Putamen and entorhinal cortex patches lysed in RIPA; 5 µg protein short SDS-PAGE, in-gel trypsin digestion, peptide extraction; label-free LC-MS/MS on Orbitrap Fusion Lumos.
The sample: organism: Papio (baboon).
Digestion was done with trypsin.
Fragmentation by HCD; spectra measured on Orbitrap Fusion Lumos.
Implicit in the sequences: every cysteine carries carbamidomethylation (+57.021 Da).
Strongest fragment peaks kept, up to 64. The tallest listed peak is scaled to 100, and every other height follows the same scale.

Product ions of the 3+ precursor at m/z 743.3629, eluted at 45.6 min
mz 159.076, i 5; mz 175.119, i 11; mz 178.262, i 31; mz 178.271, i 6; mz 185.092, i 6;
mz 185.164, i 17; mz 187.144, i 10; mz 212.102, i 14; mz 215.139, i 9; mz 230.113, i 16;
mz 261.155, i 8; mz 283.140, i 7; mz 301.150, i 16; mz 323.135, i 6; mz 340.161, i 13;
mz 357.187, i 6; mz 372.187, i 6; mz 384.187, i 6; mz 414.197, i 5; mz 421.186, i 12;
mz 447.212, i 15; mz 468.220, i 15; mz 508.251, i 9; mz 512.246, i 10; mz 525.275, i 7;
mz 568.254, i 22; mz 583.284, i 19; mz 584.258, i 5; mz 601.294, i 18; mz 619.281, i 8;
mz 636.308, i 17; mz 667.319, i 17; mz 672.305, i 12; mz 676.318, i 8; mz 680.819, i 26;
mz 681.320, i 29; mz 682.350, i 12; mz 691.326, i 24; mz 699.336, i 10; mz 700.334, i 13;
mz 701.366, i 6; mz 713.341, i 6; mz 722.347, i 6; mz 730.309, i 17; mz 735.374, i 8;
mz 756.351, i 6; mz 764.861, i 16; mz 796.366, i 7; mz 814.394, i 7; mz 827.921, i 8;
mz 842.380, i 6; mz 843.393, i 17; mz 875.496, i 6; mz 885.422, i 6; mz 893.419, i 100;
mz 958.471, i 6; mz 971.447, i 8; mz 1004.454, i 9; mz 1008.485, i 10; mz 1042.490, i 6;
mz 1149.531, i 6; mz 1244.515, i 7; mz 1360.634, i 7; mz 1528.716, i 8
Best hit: SAAATQAVPAPNQQPEVFCNK
Confidence in the match: secure
Modified residues: only the fixed ones
Elemental formula: C95H150N28O32S
Matched intensity: 62%
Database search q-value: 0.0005
Source protein: aldehyde dehydrogenase (NAD(+)) (ALDH2, A0A096N8X2)
Location: 18-38
Measured neutral mass: 2227.067 Da
Termini: one end was not made by the enzyme
Residues the ladder does not order: S1-A2, T5-A7, P9-A10, P11-N12, N20-K21
Interpreted peaks:
mz 159.076, i 5, annotation b2; mz 175.119, i 11, annotation unknown; mz 178.262, i 31, annotation unknown; mz 178.271, i 6, annotation unknown; mz 185.092, i 6, annotation unknown;
mz 185.164, i 17, annotation unknown; mz 187.144, i 10, annotation unknown; mz 212.102, i 14, annotation b3-H2O; mz 215.139, i 9, annotation unknown; mz 230.113, i 16, annotation b3;
mz 261.155, i 8, annotation y2; mz 283.140, i 7, annotation b4-H2O; mz 301.150, i 16, annotation b4; mz 323.135, i 6, annotation unknown; mz 340.161, i 13, annotation internal PNQ;
mz 357.187, i 6, annotation unknown; mz 372.187, i 6, annotation internal AATQ; mz 384.187, i 6, annotation b5-H2O; mz 414.197, i 5, annotation unknown; mz 421.186, i 12, annotation y3;
mz 447.212, i 15, annotation y7^2+; mz 468.220, i 15, annotation internal PNQQ; mz 508.251, i 9, annotation internal PAPNQ; mz 512.246, i 10, annotation b6-H2O; mz 525.275, i 7, annotation unknown;
mz 568.254, i 22, annotation y4; mz 583.284, i 19, annotation b7-H2O; mz 584.258, i 5, annotation unknown; mz 601.294, i 18, annotation b7; mz 619.281, i 8, annotation unknown;
mz 636.308, i 17, annotation internal PAPNQQ; mz 667.319, i 17, annotation y5; mz 672.305, i 12, annotation y11-NH3^2+; mz 676.318, i 8, annotation unknown; mz 680.819, i 26, annotation y11^2+;
mz 681.320, i 29, annotation y11^2+ 13C; mz 682.350, i 12, annotation b8-H2O; mz 691.326, i 24, annotation unknown; mz 699.336, i 10, annotation unknown; mz 700.334, i 13, annotation unknown;
mz 701.366, i 6, annotation unknown; mz 713.341, i 6, annotation unknown; mz 722.347, i 6, annotation unknown; mz 730.309, i 17, annotation unknown; mz 735.374, i 8, annotation unknown;
mz 756.351, i 6, annotation y13-NH3^2+; mz 764.861, i 16, annotation y13^2+; mz 796.366, i 7, annotation y6; mz 814.394, i 7, annotation y14^2+; mz 827.921, i 8, annotation unknown;
mz 842.380, i 6, annotation unknown; mz 843.393, i 17, annotation unknown; mz 875.496, i 6, annotation unknown; mz 885.422, i 6, annotation unknown; mz 893.419, i 100, annotation y7;
mz 958.471, i 6, annotation unknown; mz 971.447, i 8, annotation unknown; mz 1004.454, i 9, annotation y8-NH3; mz 1008.485, i 10, annotation unknown; mz 1042.490, i 6, annotation unknown;
mz 1149.531, i 6, annotation y9; mz 1244.515, i 7, annotation unknown; mz 1360.634, i 7, annotation y11; mz 1528.716, i 8, annotation y13